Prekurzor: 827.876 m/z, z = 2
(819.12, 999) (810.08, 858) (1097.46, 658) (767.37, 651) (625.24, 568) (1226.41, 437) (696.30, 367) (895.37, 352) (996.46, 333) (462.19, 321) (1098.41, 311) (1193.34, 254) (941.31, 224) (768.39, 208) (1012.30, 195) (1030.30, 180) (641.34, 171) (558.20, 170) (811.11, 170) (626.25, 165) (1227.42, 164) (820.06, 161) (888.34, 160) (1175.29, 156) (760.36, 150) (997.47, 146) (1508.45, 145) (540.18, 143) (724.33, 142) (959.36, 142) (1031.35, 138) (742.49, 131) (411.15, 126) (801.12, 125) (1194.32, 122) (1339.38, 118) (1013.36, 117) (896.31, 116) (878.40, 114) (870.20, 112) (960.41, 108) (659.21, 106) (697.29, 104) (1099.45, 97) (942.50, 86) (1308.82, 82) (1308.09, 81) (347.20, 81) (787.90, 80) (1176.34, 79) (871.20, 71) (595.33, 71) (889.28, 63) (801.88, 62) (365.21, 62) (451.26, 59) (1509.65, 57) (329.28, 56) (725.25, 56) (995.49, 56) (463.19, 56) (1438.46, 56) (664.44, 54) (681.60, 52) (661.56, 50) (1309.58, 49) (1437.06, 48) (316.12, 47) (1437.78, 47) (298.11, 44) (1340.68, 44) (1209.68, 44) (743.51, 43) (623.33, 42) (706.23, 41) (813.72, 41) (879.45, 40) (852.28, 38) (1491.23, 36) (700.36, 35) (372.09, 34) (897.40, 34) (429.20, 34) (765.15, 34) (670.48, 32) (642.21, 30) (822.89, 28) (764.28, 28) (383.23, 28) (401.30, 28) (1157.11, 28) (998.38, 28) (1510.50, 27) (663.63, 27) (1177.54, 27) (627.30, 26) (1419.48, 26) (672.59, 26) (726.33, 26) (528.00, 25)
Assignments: 819.12 (p-H2O²⁺), 1097.46 (y(10)), 767.37 (y(7)), 625.24 (y(5)), 1226.41 (y(11)), 696.30 (y(6)), 895.37 (y(8)), 996.46 (y(9)), 462.19 (y(4)), 1098.41 (y(10) M+1), 941.31 (b(9)-H2O), 768.39 (y(7) M+1), 1030.30 (b(10)), 641.34 (b(6)-H2O), 558.20 (b(5)), 626.25 (y(5) M+1), 1227.42 (y(11) M+1), 888.34 (b(8)), 760.36 (b(7)), 997.47 (y(9) M+1), 540.18 (b(5)-H2O), 959.36 (b(9)), 1031.35 (b(10) M+1), 411.15 (b(4)-H2O), 896.31 (y(8) M+1), 878.40 (y(8)-NH3), 960.41 (b(9) M+1), 659.21 (b(6)), 697.29 (y(6) M+1), 942.50 (b(9)-H2O M+1), 347.20 (y(3)), 889.28 (b(8) M+1), 463.19 (y(4) M+1), 316.12 (b(3)), 298.11 (b(3)-H2O), 879.45 (y(8)-NH3 M+1), 429.20 (b(4)), 670.48 (y(12)²⁺), 401.30 (a(4)), 1419.48 (b(13)-H2O)
ID: EGEIETTQAAYDEAK, 0.99
Modified residues: none; Molecular formula: C69H107N17O30; Calculated monoisotopic mass: 1653.7370 Da; Taxon: Butyrivibrio fibrisolvens; Measured neutral mass: 1653.737 Da; Order not fixed by the main ion series: E1-E3, E13-K15

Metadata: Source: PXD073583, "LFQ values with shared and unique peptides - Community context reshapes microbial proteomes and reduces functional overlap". Experimental condition: medium: YCFA medium. Proteins were cut into peptides with trypsin. Precursors were fragmented using CID. Expect fragment mass errors of up to 0.5 m/z.